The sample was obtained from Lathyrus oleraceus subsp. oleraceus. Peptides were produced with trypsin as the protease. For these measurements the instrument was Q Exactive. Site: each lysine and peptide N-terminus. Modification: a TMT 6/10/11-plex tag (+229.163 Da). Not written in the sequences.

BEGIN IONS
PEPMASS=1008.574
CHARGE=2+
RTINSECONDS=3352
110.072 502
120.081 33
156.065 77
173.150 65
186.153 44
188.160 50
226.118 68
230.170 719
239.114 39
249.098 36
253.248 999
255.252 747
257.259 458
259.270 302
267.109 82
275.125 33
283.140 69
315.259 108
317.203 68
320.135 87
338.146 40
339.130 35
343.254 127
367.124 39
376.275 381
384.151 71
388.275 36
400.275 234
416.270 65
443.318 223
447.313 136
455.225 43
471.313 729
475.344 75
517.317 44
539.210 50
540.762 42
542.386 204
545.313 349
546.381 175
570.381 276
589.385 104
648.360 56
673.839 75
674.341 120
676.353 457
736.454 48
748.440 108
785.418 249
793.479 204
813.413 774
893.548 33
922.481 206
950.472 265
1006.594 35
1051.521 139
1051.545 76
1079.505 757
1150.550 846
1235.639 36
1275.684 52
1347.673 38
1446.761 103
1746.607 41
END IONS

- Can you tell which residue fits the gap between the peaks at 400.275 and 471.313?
  A residue mass of 71.037, that of alanine (A), matches the observed gap of 71.038.

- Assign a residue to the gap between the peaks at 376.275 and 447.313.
  The spacing comes out at 71.038. That corresponds to alanine (A), residue mass 71.037.

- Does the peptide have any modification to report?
  No modification to report.

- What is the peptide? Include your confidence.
  IGAVPQGLSTDSDVAK, probability 99%

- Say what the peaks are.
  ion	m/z
b3	471.313
cleaved tag	230.170
y1	376.275
b4	570.381
b2	400.275
a3	443.318
a4	542.386
y3	546.381
y2	447.313
b1	343.254
a1	315.259
y5	748.440
y12	1446.761
y8	1051.545
internal PQG	283.140

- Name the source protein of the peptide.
  Endoplasmin homolog (KIW84_060072, A0A9D4VYL1, Pisum sativum), residues 48 to 63.

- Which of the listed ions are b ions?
  b1, b2, b3 and b4.